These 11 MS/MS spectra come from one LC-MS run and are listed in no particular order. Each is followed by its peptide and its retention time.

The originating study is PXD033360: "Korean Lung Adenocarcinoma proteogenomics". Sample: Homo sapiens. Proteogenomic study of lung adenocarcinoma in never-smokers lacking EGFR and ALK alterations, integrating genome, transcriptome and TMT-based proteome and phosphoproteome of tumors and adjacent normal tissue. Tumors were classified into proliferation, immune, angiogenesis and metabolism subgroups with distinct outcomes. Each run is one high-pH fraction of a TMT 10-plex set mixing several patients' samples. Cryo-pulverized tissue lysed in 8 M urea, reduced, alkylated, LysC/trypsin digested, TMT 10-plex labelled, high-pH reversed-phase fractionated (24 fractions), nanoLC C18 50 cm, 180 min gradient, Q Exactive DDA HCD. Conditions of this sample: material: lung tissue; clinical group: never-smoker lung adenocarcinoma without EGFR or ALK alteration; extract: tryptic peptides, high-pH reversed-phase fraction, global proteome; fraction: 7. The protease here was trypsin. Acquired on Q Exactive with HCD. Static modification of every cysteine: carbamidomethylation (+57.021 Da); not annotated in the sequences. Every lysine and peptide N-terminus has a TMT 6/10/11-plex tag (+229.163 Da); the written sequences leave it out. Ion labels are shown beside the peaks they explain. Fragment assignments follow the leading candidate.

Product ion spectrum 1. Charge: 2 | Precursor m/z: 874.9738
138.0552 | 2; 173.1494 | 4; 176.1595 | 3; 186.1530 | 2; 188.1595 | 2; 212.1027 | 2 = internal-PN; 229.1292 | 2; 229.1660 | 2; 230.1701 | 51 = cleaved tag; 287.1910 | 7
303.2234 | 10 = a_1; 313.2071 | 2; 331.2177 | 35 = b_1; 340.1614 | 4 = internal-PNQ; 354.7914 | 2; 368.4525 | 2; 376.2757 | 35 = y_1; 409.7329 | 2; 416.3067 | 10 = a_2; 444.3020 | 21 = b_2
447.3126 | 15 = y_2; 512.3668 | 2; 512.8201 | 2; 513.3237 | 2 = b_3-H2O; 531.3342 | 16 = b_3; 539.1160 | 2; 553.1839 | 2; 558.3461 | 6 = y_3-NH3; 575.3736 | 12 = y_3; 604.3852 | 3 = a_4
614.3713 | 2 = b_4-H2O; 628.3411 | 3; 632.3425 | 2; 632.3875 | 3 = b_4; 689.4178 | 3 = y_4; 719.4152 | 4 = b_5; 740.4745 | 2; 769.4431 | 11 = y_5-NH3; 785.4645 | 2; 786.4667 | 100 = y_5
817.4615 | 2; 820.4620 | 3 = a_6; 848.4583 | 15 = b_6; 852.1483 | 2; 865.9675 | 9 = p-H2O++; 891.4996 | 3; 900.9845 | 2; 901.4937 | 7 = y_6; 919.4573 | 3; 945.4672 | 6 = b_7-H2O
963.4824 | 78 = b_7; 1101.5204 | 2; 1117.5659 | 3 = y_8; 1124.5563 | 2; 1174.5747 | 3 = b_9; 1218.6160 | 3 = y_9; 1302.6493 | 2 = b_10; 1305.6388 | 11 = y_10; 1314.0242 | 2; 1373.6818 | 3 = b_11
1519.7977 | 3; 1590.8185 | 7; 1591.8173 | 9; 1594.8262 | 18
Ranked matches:
- TISTSEDPNQAK [99%]
Eluted at 102.5 min

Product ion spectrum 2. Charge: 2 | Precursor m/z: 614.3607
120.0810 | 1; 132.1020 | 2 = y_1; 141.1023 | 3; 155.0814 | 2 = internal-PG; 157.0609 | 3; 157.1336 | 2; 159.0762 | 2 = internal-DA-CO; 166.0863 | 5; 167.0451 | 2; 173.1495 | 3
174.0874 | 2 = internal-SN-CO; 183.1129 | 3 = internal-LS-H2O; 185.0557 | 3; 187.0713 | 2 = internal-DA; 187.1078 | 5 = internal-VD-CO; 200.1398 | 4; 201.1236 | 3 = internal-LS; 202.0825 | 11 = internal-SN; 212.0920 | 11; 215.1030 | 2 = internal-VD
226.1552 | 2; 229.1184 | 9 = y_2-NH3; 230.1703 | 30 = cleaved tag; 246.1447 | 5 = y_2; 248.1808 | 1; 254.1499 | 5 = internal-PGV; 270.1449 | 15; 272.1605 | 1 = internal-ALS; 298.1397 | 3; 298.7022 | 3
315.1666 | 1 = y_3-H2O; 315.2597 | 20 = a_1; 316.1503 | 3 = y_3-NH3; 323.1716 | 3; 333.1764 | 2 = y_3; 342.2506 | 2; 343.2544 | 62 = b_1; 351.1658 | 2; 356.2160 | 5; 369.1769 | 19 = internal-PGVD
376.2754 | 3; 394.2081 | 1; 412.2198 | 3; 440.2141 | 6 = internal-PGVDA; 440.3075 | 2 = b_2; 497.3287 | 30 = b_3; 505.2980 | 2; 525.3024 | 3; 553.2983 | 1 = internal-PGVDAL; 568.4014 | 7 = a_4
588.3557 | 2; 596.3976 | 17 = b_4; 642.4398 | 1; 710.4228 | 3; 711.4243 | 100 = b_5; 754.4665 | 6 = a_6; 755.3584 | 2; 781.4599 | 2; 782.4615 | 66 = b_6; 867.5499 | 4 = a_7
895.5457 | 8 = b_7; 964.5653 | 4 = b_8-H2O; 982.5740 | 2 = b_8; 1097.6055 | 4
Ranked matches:
- LPGVDALSNI [99%]
Eluted at 174.8 min

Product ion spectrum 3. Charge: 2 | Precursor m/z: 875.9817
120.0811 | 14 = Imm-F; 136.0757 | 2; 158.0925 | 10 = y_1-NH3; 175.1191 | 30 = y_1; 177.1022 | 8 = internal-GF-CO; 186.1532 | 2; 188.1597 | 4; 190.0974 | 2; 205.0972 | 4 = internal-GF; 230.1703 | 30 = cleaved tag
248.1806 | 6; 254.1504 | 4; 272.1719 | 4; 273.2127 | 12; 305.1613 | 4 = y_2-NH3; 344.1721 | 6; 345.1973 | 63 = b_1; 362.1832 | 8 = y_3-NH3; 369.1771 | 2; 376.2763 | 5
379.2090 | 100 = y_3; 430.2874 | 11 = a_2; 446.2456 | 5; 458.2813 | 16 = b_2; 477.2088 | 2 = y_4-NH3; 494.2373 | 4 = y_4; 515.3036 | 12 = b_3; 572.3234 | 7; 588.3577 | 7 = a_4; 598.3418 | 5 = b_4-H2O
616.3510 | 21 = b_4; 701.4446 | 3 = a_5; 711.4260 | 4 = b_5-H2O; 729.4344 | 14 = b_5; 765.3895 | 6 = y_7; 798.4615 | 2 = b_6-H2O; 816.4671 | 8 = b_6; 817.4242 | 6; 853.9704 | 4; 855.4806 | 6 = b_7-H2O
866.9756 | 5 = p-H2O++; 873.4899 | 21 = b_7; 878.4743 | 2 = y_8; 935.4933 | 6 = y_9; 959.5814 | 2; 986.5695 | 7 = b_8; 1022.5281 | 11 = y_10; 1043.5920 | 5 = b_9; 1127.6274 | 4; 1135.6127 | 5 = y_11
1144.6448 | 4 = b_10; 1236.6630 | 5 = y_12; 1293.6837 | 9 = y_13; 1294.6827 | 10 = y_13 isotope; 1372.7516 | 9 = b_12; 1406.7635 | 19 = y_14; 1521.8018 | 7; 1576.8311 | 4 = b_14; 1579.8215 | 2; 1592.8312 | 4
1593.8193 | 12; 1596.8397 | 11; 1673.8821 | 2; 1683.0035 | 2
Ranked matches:
- DLGTLSGIGTLDGFR [99%]
Eluted at 168.2 min

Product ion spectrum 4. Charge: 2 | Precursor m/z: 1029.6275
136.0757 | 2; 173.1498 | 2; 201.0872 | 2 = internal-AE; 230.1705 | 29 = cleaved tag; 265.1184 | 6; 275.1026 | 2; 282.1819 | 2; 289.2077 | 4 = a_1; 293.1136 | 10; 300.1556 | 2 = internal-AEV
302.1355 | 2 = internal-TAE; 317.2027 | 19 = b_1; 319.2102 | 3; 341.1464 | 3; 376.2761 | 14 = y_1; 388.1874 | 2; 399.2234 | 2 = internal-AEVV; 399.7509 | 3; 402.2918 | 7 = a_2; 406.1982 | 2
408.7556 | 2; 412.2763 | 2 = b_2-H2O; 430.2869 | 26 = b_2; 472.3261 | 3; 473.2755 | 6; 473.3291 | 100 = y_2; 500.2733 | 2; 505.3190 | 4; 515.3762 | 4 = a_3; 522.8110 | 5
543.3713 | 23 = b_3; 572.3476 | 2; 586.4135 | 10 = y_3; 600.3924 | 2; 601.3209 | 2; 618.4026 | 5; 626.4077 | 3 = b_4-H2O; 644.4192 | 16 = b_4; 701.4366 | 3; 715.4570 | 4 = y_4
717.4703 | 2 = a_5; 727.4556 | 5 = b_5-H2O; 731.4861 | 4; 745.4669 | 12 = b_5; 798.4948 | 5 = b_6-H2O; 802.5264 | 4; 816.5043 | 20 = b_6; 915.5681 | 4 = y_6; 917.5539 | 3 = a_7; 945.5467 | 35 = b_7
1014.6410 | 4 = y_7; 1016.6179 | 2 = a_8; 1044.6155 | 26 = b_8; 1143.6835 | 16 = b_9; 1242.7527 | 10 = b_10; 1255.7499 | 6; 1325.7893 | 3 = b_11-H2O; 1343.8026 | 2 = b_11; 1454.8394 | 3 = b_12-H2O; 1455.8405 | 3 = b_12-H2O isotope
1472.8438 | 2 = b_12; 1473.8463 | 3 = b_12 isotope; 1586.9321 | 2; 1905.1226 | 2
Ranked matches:
- SLLTTAEVVVTEIPK [99%]
Eluted at 176.1 min

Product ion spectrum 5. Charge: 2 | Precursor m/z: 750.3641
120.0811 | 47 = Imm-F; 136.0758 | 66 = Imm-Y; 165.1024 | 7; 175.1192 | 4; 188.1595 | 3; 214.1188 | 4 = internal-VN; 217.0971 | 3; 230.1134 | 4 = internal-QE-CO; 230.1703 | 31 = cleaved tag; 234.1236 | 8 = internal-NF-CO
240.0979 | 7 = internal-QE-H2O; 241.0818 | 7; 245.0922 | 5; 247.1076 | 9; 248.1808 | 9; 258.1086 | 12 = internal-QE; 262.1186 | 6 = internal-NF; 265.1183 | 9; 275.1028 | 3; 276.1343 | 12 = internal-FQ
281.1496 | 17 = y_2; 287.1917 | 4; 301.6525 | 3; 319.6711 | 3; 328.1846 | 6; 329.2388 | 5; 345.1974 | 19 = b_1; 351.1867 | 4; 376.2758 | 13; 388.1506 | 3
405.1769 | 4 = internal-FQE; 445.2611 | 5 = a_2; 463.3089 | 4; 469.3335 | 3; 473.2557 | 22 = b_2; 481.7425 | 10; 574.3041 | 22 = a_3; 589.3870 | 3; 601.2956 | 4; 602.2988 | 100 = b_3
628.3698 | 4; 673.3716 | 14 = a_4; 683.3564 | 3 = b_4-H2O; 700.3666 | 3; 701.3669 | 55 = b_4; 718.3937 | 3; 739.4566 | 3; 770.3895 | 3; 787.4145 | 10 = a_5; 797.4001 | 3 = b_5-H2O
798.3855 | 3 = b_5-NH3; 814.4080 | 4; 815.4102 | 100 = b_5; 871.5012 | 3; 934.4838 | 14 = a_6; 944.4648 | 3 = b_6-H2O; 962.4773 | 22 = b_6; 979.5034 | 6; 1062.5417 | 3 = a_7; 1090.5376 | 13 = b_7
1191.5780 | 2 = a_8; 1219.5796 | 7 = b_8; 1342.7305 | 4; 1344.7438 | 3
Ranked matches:
- DQEVNFQEYV [99%]
Eluted at 162.3 min

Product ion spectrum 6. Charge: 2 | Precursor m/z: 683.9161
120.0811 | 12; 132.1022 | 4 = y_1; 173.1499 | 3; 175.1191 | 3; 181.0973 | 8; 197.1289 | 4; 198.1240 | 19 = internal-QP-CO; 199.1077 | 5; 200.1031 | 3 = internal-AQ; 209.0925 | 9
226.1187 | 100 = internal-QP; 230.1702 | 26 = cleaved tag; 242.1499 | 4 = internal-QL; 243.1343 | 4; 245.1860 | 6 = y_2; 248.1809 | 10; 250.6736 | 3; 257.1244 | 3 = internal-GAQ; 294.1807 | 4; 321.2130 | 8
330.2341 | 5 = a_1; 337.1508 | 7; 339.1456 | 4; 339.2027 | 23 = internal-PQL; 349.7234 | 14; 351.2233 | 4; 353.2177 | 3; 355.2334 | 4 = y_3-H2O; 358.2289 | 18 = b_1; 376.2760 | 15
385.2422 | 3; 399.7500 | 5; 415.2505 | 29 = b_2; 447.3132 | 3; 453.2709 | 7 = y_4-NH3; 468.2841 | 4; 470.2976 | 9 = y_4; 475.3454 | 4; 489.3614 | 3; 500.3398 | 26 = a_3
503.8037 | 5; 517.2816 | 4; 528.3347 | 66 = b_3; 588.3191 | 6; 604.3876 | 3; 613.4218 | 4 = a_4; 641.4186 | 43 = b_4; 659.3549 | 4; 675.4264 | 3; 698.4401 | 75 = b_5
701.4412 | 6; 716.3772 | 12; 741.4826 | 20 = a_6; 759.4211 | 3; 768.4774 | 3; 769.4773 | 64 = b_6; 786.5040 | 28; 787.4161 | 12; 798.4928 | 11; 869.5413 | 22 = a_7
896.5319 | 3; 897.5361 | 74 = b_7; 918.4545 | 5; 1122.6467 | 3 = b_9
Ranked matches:
- QGILGAQPQLI [99%]
Eluted at 168.5 min

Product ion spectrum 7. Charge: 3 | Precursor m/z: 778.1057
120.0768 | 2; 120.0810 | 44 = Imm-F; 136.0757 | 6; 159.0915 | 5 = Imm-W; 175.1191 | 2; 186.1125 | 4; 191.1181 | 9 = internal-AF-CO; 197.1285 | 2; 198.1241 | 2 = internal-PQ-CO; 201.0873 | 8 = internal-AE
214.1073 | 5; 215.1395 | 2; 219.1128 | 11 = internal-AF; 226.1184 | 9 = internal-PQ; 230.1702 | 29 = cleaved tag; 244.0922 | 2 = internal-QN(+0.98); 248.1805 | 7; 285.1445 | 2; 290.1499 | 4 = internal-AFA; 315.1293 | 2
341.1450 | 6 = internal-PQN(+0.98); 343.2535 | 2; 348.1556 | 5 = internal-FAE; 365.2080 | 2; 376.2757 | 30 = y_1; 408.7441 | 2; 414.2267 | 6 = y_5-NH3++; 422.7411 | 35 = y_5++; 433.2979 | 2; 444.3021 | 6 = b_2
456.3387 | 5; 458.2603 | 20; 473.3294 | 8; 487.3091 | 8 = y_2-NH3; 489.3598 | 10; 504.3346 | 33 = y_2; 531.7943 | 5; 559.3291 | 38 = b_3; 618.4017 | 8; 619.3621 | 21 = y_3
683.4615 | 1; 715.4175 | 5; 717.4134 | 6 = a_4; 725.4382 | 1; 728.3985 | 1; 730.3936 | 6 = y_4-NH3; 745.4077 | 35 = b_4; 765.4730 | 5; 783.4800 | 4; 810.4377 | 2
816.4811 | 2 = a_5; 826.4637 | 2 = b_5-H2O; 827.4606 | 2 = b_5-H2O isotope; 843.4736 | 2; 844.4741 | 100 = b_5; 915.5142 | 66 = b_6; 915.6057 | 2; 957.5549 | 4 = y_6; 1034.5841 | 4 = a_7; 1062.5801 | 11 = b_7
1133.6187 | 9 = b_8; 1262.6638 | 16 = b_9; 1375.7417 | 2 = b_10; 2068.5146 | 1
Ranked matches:
- TIDWVAFAEIIPQN(+0.98)QK [98%]
Eluted at 178.7 min

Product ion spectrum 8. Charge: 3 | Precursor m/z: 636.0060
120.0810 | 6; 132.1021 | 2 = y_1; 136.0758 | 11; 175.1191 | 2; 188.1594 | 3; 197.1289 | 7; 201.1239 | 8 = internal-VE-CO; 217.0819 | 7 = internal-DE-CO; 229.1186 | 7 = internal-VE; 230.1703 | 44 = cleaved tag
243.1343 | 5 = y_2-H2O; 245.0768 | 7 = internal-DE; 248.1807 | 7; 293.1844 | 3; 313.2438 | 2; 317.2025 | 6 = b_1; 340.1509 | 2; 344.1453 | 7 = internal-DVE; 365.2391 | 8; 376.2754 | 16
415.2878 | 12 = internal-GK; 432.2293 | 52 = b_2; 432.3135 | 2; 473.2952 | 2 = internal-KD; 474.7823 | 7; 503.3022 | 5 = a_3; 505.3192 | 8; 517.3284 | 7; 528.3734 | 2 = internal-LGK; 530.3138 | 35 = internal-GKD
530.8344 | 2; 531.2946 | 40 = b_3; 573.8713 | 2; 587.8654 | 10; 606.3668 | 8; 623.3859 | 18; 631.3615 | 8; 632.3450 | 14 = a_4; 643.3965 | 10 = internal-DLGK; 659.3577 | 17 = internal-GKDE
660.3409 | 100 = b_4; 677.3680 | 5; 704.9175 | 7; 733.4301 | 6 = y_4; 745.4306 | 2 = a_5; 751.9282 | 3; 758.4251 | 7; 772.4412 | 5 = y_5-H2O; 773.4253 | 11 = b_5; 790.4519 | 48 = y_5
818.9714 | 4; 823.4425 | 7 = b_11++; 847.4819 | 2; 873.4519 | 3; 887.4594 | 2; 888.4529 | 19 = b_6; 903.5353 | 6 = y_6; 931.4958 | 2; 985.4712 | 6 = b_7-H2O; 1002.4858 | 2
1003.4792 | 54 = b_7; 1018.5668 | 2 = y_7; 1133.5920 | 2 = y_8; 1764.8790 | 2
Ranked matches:
- SDVELDDLGKDEL [99%]
Eluted at 157.8 min

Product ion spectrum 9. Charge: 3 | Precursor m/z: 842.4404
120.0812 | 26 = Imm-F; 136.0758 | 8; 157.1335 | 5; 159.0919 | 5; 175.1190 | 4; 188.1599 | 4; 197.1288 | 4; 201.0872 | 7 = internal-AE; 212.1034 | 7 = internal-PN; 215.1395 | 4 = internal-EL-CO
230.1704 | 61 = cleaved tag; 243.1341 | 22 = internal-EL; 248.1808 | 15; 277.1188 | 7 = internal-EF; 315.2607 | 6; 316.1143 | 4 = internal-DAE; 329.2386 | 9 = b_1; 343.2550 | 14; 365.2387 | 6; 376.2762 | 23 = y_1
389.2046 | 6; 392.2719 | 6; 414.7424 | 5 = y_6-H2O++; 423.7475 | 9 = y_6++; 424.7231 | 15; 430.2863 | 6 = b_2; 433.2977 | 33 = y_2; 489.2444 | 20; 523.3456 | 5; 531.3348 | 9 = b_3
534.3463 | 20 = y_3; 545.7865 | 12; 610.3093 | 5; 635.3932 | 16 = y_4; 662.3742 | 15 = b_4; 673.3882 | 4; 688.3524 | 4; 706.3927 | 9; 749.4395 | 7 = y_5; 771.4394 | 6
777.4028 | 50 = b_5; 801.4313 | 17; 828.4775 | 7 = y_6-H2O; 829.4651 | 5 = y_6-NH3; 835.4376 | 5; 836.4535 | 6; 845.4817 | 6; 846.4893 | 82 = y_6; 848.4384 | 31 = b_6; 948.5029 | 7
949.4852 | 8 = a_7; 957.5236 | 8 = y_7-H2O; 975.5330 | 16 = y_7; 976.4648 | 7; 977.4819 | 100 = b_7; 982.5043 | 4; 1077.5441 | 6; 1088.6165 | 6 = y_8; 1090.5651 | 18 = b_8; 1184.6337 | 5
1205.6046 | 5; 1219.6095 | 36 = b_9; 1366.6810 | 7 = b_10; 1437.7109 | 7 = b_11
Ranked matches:
- VTTMDAELEFAIQ(+0.98)PNTTGK [90%]
Eluted at 167.5 min

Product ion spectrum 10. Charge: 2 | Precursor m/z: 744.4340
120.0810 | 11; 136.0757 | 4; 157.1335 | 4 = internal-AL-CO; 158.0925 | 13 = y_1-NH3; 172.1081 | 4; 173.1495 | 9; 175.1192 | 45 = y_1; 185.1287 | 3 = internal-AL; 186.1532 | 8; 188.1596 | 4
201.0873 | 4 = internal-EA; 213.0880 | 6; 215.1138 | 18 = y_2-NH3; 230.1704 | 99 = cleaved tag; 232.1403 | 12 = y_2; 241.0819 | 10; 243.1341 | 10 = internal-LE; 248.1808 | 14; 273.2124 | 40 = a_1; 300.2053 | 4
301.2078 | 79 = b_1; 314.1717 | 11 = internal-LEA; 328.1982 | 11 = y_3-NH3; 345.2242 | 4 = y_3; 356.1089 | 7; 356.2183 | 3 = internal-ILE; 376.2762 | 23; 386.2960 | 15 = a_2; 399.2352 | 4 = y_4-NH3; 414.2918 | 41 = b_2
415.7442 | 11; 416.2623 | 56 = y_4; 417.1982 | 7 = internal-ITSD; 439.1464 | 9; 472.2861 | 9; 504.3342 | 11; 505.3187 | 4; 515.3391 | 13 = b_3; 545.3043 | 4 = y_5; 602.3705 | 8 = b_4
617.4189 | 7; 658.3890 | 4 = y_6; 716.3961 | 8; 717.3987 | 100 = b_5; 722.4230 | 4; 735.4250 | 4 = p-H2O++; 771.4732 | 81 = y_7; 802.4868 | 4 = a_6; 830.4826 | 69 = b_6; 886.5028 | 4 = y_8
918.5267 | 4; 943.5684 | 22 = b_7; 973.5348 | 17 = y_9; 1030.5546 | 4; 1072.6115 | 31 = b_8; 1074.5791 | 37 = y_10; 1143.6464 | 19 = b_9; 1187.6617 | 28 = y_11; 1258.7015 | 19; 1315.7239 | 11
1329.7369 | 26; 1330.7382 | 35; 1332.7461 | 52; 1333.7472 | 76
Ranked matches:
- AITSDILEALGR [99%]
Eluted at 171.2 min

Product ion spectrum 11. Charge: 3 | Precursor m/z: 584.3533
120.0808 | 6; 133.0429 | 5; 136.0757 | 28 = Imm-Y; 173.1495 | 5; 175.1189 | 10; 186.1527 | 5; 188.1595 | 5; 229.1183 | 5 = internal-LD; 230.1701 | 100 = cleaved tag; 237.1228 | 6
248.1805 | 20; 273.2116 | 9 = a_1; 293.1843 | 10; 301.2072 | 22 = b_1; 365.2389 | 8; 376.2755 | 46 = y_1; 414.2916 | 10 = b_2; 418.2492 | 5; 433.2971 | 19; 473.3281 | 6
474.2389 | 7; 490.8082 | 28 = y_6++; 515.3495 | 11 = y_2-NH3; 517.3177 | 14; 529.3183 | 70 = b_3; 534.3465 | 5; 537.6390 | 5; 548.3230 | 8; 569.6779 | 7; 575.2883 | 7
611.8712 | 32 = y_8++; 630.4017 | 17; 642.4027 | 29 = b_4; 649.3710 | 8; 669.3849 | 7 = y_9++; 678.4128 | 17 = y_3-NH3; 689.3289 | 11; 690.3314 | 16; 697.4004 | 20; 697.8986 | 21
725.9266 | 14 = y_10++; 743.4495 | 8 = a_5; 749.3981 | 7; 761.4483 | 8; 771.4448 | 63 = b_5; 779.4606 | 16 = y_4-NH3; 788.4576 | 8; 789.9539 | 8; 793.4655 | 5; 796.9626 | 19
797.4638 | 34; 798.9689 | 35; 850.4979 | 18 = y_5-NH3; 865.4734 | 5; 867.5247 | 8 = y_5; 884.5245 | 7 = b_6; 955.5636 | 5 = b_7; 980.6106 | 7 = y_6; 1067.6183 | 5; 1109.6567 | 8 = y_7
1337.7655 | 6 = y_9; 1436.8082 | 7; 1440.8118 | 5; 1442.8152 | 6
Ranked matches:
- ALDIEIATYRK [99%]
Eluted at 143.2 min